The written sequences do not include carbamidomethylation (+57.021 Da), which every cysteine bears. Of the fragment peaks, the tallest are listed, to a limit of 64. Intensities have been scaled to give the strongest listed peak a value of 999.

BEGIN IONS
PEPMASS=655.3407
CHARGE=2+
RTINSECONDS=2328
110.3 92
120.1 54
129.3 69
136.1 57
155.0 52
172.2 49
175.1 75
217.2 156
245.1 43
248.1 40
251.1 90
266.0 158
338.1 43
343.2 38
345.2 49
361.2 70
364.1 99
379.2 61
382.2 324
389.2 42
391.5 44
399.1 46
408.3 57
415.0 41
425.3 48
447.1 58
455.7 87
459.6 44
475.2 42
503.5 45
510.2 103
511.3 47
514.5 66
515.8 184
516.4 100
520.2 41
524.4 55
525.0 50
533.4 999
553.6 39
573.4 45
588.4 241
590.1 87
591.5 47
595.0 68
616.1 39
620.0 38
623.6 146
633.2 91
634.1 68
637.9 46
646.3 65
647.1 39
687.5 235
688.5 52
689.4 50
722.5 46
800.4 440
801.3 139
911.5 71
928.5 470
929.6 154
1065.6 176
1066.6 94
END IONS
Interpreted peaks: 175.1 is y1 +R; 425.3 is y3 +YS; 588.4 is y4 +Y; 687.5 is y5 +V; 800.4 is y6 +L; 928.5 is y7 +Q; 1065.6 is y8 +H; 533.4 is y8++; 590.1 is y9++ +I; 382.2 is b3 +MIH; 510.2 is b4 +Q; 722.5 is b6 +LV; 408.3 is y3-NH3; 911.5 is y7-NH3; 455.7 is y7-H2O++; 364.1 is b3-H2O; 217.2 is a2; 646.3 is precursor-H2O++; 110.3 is immonium H; 136.1 is immonium Y; 511.3 is b4 iso1; 688.5 is y5 iso1; 801.3 is y6 iso1; 929.6 is y7 iso1; 1066.6 is y8 iso1
Top hit: MIHQLVYYSR
Chance of being right: 0.99
Modifications: none
Calculated mass: 1308.6649 Da
Error: +1.5 ppm
Cleavages seen: 8 of 9
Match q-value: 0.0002

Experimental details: The sample is from Methylorubrum extorquens PA1. Sample details: strain: PA1; material: bacterial cells. The peptides result from digestion with trypsin. Spectra were acquired by HCD fragmentation; the instrument was Orbitrap Fusion. Low-resolution MS/MS; allow 0.5 m/z on fragment masses.